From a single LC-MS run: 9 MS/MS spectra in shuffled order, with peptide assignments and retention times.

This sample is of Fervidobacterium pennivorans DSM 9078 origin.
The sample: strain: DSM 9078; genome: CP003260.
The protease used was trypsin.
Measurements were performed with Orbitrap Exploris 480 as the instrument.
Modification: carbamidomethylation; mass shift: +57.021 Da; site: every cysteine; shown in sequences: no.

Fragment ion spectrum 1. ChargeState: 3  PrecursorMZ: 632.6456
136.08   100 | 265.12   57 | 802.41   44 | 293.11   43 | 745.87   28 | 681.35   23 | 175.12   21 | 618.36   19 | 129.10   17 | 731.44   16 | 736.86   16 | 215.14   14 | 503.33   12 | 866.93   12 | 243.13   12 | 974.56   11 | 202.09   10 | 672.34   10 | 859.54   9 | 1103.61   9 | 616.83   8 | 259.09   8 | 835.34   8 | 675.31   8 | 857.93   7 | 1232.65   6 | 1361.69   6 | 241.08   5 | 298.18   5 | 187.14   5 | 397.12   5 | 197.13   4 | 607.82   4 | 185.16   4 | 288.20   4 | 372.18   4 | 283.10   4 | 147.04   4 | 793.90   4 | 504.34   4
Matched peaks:
- y1 +R, 175.12
- y4 +TVK, 503.33
- y5 +D, 618.36
- y6 +I, 731.44
- y8 +DK, 974.56
- y9 +E, 1103.61
- y10 +E, 1232.65
- y10^2, 616.83
- y11 +E, 1361.69
- y11^2, 681.35
- y12^2 +E, 745.87
- y13^2 +I, 802.41
- y14^2 +E, 866.93
- b2 +YE, 293.11
- y10-18^2, 607.82
- y11-18^2, 672.34
- y12-18^2, 736.86
- y13-17^2, 793.90
- y14-18^2, 857.93
- a2, 265.12
- int EI-28, 215.14
- int EE-18, 241.08
- int EI, 243.13
- int EE, 259.09
- int EIE, 372.18
- imm. Y, 136.08
Rank 1: YEIEEEEDKIDTVKR
Probability: 99%
tR = 38.4 min

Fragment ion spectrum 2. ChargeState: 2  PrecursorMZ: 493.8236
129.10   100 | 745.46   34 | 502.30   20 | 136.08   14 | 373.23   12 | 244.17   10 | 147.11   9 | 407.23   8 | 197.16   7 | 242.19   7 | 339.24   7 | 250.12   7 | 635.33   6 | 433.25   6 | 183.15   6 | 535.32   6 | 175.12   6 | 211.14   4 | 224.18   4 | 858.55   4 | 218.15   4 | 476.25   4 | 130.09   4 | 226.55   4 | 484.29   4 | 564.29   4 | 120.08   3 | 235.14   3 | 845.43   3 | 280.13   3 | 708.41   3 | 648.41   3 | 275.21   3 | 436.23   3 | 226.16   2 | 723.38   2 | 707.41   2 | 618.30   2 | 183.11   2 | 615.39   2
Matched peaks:
- y1 +K, 147.11
- y2 +P, 244.17
- y3 +Y, 407.23
- y4 +K, 535.32
- y5 +I, 648.41
- y6 +P, 745.46
- y6^2, 373.23
- y7 +L, 858.55
- b2 +KL, 242.19
- b3 +P, 339.24
- y1-18, 129.10
- y1-17, 130.09
- y2-18, 226.16
- b2-18, 224.18
- b4-17^2, 218.15
- int PIKY, 502.30
- imm. Y, 136.08
Rank 1: KLPIKYPK
Probability: 99%
tR = 22.4 min

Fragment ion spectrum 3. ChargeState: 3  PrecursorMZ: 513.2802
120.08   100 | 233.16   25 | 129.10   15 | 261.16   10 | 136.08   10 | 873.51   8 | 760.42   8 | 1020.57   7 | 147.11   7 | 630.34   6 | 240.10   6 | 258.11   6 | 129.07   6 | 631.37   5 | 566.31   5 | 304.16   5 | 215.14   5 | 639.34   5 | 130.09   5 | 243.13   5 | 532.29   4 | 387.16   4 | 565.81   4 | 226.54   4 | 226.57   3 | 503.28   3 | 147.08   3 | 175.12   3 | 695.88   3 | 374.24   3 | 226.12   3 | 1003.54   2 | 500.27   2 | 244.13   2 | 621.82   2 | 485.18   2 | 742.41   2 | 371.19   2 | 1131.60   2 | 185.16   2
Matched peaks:
- y1 +K, 147.11
- y3 +LN, 374.24
- y4 +E, 503.28
- y5 +K, 631.37
- y6 +E, 760.42
- y7 +L, 873.51
- y8 +F, 1020.57
- y11^2 +LEQ, 695.88
- b2 +FL, 261.16
- b10^2, 639.34
- y1-18, 129.10
- y1-17, 130.09
- y2-17, 244.13
- y6-18, 742.41
- y8-17, 1003.54
- y9-17, 1131.60
- y9-18^2, 565.81
- y9-17^2, 566.31
- b10-18^2, 630.34
- a2, 233.16
- int LE-28, 215.14
- int EQ-18, 240.10
- int LE, 243.13
- int EQ, 258.11
- int LEQ, 371.19
- imm. F, 120.08
Rank 1: FLEQFLEKELNK
Probability: 99%
tR = 78.7 min

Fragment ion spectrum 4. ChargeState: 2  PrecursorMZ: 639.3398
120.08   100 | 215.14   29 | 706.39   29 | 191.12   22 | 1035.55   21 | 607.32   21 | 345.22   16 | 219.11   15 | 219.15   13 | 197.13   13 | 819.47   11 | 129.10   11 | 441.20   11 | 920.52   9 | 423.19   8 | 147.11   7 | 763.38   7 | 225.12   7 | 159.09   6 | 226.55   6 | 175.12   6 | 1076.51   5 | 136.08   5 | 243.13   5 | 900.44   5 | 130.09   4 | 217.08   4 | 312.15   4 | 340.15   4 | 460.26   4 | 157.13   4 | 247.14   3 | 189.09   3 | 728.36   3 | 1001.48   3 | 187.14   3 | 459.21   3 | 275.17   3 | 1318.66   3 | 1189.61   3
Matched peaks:
- y1 +R, 175.12
- y3 +LG, 345.22
- y5 +FD, 607.32
- y6 +V, 706.39
- y7 +L, 819.47
- y8 +T, 920.52
- y9 +D, 1035.55
- b2 +EI, 243.13
- b4 +DT, 459.21
- b2-18, 225.12
- b3-18, 340.15
- b4-18, 441.20
- a2, 215.14
- int DT-28, 189.09
- int DT, 217.08
- int VF-28, 219.15
- int VF, 247.14
- imm. F, 120.08
Rank 1: EIDTLVFDLGR
Probability: 99%
tR = 89.5 min

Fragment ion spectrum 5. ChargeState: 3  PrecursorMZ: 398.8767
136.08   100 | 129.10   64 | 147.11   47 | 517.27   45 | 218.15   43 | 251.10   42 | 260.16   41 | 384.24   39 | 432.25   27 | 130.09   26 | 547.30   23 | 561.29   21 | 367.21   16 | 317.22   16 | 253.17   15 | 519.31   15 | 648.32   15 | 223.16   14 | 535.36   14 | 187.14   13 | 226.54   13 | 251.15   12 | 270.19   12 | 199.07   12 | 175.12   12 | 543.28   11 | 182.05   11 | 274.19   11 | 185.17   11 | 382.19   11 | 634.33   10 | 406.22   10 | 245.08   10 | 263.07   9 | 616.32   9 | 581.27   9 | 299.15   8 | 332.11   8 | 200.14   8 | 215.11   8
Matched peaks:
- y1 +K, 147.11
- y2 +A, 218.15
- y3 +V, 317.22
- y4 +D, 432.25
- y5 +E, 561.29
- y6 +S, 648.32
- b2 +IR, 270.19
- b3 +N, 384.24
- b4 +Y, 547.30
- b5 +S, 634.33
- b6^2 +E, 382.19
- y1-18, 129.10
- y1-17, 130.09
- y2-18, 200.14
- y5-18, 543.28
- b2-17, 253.17
- b5-18, 616.32
- a4, 519.31
- int DV, 215.11
- int ED, 245.08
- int YS, 251.10
- int SED, 332.11
- imm. Y, 136.08
Rank 1: IRNYSEDVAK
Probability: 99%
tR = 19.3 min

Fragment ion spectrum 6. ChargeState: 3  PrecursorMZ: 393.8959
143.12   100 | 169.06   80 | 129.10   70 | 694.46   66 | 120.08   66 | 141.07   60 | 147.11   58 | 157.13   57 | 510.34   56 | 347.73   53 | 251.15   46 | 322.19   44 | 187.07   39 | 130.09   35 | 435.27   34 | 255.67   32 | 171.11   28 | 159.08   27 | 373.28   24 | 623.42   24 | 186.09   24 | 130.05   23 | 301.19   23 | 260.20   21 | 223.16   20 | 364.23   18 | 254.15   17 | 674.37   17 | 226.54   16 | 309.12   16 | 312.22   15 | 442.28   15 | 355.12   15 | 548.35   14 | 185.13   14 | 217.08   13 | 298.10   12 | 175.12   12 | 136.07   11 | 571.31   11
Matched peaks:
- y1 +K, 147.11
- y2 +L, 260.20
- y3 +I, 373.28
- y4 +H, 510.34
- y4^2, 255.67
- y5 +I, 623.42
- y5^2, 312.22
- y6 +A, 694.46
- y6^2, 347.73
- b2 +EG, 187.07
- y1-18, 129.10
- y1-17, 130.09
- b2-18, 169.06
- b3-18, 298.10
- b4-18, 355.12
- a2, 159.08
- int GI-28, 143.12
- int IA-28, 157.13
- int GI, 171.11
- int IA, 185.13
- int IH-28, 223.16
- int IH, 251.15
- int AIH, 322.19
- int IHI, 364.23
- int IAIH, 435.27
Rank 1: EGEGIAIHILK
Probability: 99%
tR = 53.2 min

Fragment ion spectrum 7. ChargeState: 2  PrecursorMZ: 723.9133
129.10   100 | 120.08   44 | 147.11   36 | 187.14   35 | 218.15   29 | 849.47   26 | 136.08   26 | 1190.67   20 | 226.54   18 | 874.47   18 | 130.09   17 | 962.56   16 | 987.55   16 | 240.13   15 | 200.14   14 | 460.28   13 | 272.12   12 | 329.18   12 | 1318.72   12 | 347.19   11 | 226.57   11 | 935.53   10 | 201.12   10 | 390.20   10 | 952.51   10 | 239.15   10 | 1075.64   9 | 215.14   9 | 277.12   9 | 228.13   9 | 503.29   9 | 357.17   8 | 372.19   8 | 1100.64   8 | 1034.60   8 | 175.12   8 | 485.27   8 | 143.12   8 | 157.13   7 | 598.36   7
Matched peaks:
- y1 +K, 147.11
- y2 +A, 218.15
- y3 +E, 347.19
- y4 +L, 460.28
- y7 +FEI, 849.47
- y8 +I, 962.56
- y9 +L, 1075.64
- y10 +D, 1190.67
- y11 +Q, 1318.72
- b3 +KQD, 372.19
- b4 +L, 485.27
- b5 +I, 598.36
- b7 +FE, 874.47
- b8 +I, 987.55
- b9 +L, 1100.64
- y1-18, 129.10
- y1-17, 130.09
- y2-18, 200.14
- y2-17, 201.12
- y3-18, 329.18
- b2-18, 239.15
- b2-17, 240.13
- int FE, 277.12
- int QDL, 357.17
- int IFE, 390.20
- int LIFE, 503.29
- imm. F, 120.08
Rank 1: KQDLIFEILEAK
Probability: 99%
tR = 85.5 min

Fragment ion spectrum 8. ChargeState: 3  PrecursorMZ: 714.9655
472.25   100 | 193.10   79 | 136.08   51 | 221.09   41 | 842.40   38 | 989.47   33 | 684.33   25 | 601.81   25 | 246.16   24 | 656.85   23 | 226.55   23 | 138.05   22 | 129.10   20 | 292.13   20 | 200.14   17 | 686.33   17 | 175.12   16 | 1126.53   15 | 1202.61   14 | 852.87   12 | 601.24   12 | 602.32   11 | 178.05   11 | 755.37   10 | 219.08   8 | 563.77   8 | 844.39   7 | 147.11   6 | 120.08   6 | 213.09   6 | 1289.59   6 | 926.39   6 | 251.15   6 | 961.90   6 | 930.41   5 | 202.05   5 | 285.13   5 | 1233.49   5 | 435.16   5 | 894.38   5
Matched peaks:
- y1 +R, 175.12
- y2 +A, 246.16
- y4 +PE, 472.25
- y6 +PD, 684.33
- y7 +A, 755.37
- y8 +S, 842.40
- y9 +F, 989.47
- y10 +H, 1126.53
- y10^2, 563.77
- y11 +Y, 1289.59
- y15^2, 852.87
- y16^2 +M(ox), 926.39
- y17^2 +A, 961.90
- b2 +GY, 221.09
- b3 +A, 292.13
- y5-18^2, 285.13
- y16-64^2, 894.38
- a2, 193.10
- int PD, 213.09
- int AM(ox), 219.08
- imm. F, 120.08
- imm. Y, 136.08
Rank 1: GYAM(ox)NDDAYHFSAPDPEAR
Probability: 99%
tR = 49.5 min

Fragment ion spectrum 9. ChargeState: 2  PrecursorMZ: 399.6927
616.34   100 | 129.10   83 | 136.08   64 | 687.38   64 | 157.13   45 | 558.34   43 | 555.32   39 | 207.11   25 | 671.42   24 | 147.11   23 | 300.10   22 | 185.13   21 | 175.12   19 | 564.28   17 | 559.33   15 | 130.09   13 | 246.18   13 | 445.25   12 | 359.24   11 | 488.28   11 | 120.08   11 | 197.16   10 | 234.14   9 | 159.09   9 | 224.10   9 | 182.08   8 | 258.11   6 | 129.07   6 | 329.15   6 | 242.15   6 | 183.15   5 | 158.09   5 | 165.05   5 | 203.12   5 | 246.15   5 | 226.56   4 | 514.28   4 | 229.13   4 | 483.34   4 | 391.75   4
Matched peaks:
- y1 +K, 147.11
- y2 +S, 234.14
- y5 +GSW, 564.28
- y1-18, 129.10
- y1-17, 130.09
- a2, 207.11
- imm. Y, 136.08
- imm. W, 159.09
Rank 1: AYGSWSK
Probability: 95%
tR = 24.5 min